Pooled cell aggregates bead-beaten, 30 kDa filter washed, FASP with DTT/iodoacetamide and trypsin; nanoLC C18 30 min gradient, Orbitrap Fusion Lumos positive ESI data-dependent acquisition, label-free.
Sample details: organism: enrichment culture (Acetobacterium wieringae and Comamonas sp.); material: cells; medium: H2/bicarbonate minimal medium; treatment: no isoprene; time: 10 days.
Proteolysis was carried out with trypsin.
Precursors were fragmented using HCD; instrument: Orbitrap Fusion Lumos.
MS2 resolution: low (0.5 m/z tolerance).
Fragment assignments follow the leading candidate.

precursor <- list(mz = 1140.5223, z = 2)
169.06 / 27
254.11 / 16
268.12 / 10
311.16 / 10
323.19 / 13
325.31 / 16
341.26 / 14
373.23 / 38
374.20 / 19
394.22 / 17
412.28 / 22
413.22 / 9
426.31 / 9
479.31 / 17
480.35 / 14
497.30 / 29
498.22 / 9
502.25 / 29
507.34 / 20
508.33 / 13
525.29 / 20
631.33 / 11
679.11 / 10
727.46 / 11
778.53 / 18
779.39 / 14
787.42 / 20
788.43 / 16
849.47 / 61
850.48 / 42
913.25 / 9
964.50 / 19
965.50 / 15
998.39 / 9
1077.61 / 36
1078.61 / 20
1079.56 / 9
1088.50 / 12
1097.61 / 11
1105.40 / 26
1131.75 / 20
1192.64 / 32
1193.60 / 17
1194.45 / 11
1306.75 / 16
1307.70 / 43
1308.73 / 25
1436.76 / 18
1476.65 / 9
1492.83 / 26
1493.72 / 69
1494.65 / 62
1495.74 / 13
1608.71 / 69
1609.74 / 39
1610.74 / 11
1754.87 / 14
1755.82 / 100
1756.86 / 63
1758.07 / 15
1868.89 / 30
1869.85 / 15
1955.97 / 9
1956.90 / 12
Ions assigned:
373.23 y3
502.25 y4
631.33 y5
778.53 y6
849.47 y7
964.50 y8
1077.61 y9
1192.64 y10
1307.70 y11
1436.76 y12
1493.72 y13
1608.71 y14
1755.82 y15
1868.89 y16
1955.97 y17
1105.40 y20++
169.06 b2
268.12 b3
325.31 b4
412.28 b5
525.29 b6
787.42 b8
1088.50 b11
1476.65 y13-NH3
394.22 b5-H2O
507.34 b6-H2O
497.30 a6
1131.75 prec-H2O++
850.48 y7 M+1
1078.61 y9 M+1
1193.60 y10 M+1
1308.73 y11 M+1
1494.65 y13 M+1
1609.74 y14 M+1
1756.86 y15 M+1
1869.85 y16 M+1
1956.90 y17 M+1
Ranking:
1. APVGSIFDGEN(deam)DLDAFEEPTR: 95%
Formula: C99H146N24O38
Precursor error: +3.1 ppm
Cleavages seen: 18 of 20
Order not shown by the fragments: P19-R21